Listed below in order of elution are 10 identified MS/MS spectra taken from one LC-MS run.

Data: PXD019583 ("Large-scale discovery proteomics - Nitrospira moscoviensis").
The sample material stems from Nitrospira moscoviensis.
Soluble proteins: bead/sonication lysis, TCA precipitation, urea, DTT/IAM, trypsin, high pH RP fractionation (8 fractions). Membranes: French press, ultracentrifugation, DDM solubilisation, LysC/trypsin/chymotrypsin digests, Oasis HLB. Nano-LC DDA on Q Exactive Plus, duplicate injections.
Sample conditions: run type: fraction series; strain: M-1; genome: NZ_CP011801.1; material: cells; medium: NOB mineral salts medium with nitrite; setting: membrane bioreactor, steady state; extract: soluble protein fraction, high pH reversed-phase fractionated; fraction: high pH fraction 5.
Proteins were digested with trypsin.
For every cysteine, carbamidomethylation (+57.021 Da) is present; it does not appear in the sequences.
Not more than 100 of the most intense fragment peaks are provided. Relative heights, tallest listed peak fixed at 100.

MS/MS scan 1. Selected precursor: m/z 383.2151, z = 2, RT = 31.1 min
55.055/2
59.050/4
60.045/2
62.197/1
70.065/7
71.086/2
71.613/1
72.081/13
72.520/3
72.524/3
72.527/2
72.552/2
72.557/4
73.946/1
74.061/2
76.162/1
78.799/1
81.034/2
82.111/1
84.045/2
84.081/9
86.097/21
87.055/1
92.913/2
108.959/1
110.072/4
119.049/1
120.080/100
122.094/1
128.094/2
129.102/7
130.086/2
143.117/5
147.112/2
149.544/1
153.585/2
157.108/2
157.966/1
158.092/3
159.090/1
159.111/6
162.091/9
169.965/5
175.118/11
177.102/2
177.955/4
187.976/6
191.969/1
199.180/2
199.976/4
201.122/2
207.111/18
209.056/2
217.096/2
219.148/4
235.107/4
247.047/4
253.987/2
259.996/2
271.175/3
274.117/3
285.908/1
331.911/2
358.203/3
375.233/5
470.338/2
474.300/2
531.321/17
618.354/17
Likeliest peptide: FSGVSLR
Probability correct: 99%
Precursor error: -3.2 ppm | Bond coverage: 5 of 6 | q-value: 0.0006
Fragment matches:
60.045,imm S
72.081,imm V
86.097,imm L/I
120.080,imm F
157.108,y1-H2O
158.092,y1-NH3
175.118,y1
201.122,int(SL)
207.111,a2
217.096,b2-H2O
235.107,b2
271.175,y2-NH3
274.117,b3-H2O
358.203,y3-NH3
375.233,y3
474.300,y4
531.321,y5
618.354,y6

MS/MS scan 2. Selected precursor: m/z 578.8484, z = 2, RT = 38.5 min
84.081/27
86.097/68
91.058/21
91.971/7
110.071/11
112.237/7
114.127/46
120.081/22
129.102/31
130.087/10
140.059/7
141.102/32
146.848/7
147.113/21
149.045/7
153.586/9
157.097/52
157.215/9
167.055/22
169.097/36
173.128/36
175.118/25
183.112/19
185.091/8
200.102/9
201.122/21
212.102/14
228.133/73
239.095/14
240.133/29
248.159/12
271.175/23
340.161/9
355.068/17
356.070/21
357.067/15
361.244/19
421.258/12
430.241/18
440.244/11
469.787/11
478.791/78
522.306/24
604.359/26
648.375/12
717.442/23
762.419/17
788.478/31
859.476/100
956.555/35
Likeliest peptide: ISPAAIKDLTK
Probability correct: 99%
Precursor error: -3.5 ppm | Bond coverage: 8 of 10 | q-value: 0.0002
Fragment matches:
84.081,imm K-NH3
86.097,imm L/I
129.102,y1-H2O
130.087,y1-NH3
147.113,y1
173.128,a2
183.112,b2-H2O
201.122,b2
240.133,int(PAA)
248.159,y2
361.244,y3
421.258,y8-H2O++
440.244,b5
469.787,y9-H2O++
478.791,y9++
522.306,y10++
604.359,y5
717.442,y6
788.478,y7
Probably co-isolated: VGAAPNQVVFR, charge 2, m/z 579.32; its peaks: b2 157.097, y1 175.118, b3 228.133, y5 648.375, y6 762.419, y7 859.476

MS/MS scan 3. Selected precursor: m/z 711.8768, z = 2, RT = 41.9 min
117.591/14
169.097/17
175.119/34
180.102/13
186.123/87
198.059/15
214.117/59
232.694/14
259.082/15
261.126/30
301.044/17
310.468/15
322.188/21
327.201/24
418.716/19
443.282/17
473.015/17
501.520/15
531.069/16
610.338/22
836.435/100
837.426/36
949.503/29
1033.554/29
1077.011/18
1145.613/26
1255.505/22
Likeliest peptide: NVLM(+15.99)LPEHAVQR
Probability correct: 99%
Precursor error: -4.1 ppm | Bond coverage: 6 of 11 | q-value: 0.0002
Fragment matches:
175.119,y1
186.123,a2
214.117,b2
261.126,int(LM(+15.99))
327.201,b3
418.716,y7++
610.338,y5
836.435,y7
949.503,y8

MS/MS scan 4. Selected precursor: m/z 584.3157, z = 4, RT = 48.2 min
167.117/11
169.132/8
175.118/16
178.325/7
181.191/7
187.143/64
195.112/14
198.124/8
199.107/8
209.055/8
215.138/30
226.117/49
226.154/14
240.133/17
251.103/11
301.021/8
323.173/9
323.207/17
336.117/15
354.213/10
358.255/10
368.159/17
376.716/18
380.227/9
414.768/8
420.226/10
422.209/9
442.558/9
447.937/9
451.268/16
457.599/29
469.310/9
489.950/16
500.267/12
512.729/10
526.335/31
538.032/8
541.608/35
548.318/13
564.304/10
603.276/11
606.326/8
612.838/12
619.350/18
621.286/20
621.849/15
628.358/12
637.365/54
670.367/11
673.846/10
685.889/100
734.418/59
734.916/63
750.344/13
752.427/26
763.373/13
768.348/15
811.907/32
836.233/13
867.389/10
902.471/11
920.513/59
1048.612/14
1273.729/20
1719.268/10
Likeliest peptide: TLADYGFVPPPQKPAPEGPPKK
Probability correct: 99%
Precursor error: -3.5 ppm | Bond coverage: 11 of 21 | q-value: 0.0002
Fragment matches:
167.117,int(PP-CO)
187.143,a2
195.112,int(PP)
198.124,int(PQ-CO)
215.138,b2
226.117,int(PQ)
226.154,int(KP)
323.173,int(PPQ)
323.207,int(PPK)
336.117,int(DYG)
354.213,int(PQK)
368.159,int(YGF)
376.716,y7++
380.227,int(GPPK)
420.226,int(PPPQ)
451.268,int(PPQK)
457.599,y13+++
469.310,y4
489.950,y14+++
526.335,y5
548.318,int(PPPQK)
603.276,b6-H2O
606.326,int(PEGPPK)
619.350,int(PPQKPA)
621.286,b6
628.358,y12-H2O++
637.365,y12++
685.889,y13++
734.418,y14++
734.916,y14++ isotope
750.344,b7-H2O
752.427,y7
768.348,b7
920.513,y9
1048.612,y10
1273.729,y12

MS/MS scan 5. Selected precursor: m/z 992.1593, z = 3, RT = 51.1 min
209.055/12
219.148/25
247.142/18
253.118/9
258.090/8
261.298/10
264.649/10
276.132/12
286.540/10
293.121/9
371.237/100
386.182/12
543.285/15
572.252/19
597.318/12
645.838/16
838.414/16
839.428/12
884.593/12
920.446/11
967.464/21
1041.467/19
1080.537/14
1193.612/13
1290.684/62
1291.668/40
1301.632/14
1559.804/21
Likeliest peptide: VFQPCKADKPEDPATPIIESHAGDPVR
Probability correct: 90%
Precursor error: -3.2 ppm | Bond coverage: 9 of 26 | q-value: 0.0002
Fragment matches:
219.148,a2
247.142,b2
258.090,int(PC)
276.132,int(FQ)
371.237,y3
386.182,int(PCK)
543.285,y5
597.318,y11++
645.838,y12++
838.414,y8
967.464,y9
1080.537,y10
1193.612,y11
1290.684,y12
1559.804,y15

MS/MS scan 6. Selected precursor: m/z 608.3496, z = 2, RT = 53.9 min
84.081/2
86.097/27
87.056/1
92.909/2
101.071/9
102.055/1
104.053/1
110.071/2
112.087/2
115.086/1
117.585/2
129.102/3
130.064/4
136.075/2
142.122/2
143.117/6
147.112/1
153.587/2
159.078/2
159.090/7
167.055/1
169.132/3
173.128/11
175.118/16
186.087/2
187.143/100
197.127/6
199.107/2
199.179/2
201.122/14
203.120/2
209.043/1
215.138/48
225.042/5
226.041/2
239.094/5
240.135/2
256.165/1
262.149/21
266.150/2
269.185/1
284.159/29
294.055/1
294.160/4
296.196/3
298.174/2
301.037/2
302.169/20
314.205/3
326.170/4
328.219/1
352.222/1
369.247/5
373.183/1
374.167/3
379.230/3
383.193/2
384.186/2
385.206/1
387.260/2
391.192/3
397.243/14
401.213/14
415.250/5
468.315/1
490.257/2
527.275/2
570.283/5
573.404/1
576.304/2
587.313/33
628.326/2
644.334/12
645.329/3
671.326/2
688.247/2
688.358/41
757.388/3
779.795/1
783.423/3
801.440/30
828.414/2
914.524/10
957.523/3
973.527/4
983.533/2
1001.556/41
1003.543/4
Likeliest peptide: TLSLITPVESR
Probability correct: 99%
Precursor error: -2.0 ppm | Bond coverage: 9 of 10 | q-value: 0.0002
Fragment matches:
86.097,imm L/I
102.055,imm E
112.087,imm R-NH3
173.128,int(LS-CO)
175.118,y1
187.143,a2
197.127,b2-H2O
199.107,int(TP)
201.122,int(LS)
215.138,b2
262.149,y2
284.159,b3-H2O
294.160,y5++
296.196,int(LSL-H2O)
298.174,int(TPV)
302.169,b3
314.205,int(LSL)
326.170,int(PVE)
328.219,int(LIT)
373.183,y3-H2O
374.167,y3-NH3
387.260,a4
391.192,y3
397.243,b4-H2O
415.250,b4
490.257,y4
570.283,y5-NH3
587.313,y5
671.326,y6-NH3
688.358,y6
801.440,y7
914.524,y8
1001.556,y9

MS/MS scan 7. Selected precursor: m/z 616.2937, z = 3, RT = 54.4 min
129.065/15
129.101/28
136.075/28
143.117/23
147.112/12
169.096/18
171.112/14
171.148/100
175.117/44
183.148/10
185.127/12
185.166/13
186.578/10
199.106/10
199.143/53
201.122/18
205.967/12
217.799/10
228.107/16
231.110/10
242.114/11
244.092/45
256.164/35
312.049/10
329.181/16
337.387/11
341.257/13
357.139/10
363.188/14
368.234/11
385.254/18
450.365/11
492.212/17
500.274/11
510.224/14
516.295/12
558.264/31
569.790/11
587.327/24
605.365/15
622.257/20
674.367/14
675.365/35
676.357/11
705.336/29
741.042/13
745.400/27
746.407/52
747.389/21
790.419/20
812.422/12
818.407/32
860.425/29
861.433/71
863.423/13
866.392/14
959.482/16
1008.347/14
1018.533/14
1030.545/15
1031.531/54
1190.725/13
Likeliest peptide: AGDIVGDHTVLFGGM(+15.99)GER
Probability correct: 90%
Precursor error: -4.7 ppm | Bond coverage: 5 of 17 | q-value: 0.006
Fragment matches:
129.065,b2
175.117,y1
244.092,b3
558.264,y6-CH4SO
622.257,y6
818.407,y8-CH4SO
866.392,b9

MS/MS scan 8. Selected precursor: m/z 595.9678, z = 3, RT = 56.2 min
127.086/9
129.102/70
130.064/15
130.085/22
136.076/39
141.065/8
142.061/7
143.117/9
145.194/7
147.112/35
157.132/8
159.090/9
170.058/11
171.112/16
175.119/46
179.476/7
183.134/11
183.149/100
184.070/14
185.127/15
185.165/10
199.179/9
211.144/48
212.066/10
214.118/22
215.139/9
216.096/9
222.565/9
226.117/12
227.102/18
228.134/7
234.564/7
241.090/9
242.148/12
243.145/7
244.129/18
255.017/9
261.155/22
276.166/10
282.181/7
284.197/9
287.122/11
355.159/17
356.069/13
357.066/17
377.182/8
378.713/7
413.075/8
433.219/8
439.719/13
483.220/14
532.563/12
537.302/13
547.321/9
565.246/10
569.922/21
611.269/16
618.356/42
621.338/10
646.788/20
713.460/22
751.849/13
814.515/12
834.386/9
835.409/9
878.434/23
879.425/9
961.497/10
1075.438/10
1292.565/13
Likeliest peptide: LGIPLAGTNDCHYLNK
Probability correct: 99%
Precursor error: -3.6 ppm | Bond coverage: 8 of 15 | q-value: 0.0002
Fragment matches:
129.102,y1-H2O
130.085,y1-NH3
136.076,imm Y
143.117,a2
147.112,y1
171.112,b2
242.148,int(LAG)
243.145,y2-H2O
244.129,y2-NH3
261.155,y2
282.181,int(PLA)
284.197,b3
537.302,y4
611.269,y10++
646.788,y11++
751.849,y13++
834.386,y6
1292.565,y11

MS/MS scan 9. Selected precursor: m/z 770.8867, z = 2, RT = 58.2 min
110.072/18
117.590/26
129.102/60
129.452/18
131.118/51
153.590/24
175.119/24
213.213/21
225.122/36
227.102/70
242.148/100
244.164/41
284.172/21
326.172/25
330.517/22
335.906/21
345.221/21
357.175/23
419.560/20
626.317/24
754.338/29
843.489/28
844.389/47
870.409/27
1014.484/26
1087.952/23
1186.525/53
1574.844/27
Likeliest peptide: IQLGDAVSMDLGGHK
Probability correct: 90%
Precursor error: -8.2 ppm | Bond coverage: 6 of 14 | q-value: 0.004
Fragment matches:
110.072,imm H
129.102,y1-H2O
225.122,b2-NH3
242.148,b2
284.172,y2
357.175,int(LGDA)
626.317,y6
844.389,y8
1014.484,y10
1186.525,y12

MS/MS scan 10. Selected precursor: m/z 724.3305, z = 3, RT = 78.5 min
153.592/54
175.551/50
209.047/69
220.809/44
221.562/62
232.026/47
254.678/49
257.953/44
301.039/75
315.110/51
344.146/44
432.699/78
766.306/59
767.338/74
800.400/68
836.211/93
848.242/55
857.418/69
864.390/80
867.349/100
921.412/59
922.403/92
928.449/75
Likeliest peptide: IDDYSAMAIAGAAGPCIEM(+15.99)AK
Probability correct: 90%
Precursor error: -2.2 ppm | Bond coverage: 5 of 20 | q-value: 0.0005
Fragment matches:
315.110,int(GPC)
344.146,b3
432.699,y7++
767.338,y6
857.418,y8-CH4SO
864.390,y7
867.349,b8
921.412,y8
928.449,y9-CH4SO